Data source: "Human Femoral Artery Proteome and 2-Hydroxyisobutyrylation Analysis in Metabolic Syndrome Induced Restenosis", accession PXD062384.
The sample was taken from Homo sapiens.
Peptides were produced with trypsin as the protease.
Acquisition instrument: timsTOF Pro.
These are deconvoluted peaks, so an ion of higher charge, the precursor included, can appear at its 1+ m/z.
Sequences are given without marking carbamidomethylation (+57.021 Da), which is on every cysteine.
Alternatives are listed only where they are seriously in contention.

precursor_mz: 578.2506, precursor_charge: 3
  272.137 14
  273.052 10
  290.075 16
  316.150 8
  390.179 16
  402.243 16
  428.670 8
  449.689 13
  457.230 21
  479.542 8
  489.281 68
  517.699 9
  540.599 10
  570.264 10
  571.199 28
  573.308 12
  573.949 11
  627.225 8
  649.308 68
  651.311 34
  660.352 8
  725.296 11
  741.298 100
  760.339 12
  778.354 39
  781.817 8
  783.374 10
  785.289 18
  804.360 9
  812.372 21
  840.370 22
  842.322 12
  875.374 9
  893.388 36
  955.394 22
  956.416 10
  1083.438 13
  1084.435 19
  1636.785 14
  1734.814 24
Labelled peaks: {"y2-NH3": 272.137, "y5-H2O^2": 316.150, "y3": 402.243, "y4": 489.281, "y5": 649.308, "b7": 741.298, "y6-H2O": 760.339, "y6": 778.354, "y13^2": 781.817, "a8": 812.372, "b8": 840.370, "y7-H2O": 875.374, "y7": 893.388, "b9": 955.394, "b10": 1084.435}
Best hit: GITHCGDVDECSINR
Match confidence: secure
Modified residues: only the fixed ones; Molecular formula: C67H109N23O27S2; Theoretical neutral mass: 1731.7305 Da; Bond coverage: 7 of 14; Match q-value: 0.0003; Source protein: Signal peptide, CUB and EGF-like domain-containing protein 3 (SCUBE3, Q8IX30); Location: 351-365; Taxon: Homo sapiens; Termini: one end was not made by the enzyme; Order not fixed by the main ion series: G1-I2, T3-D7, I13-R15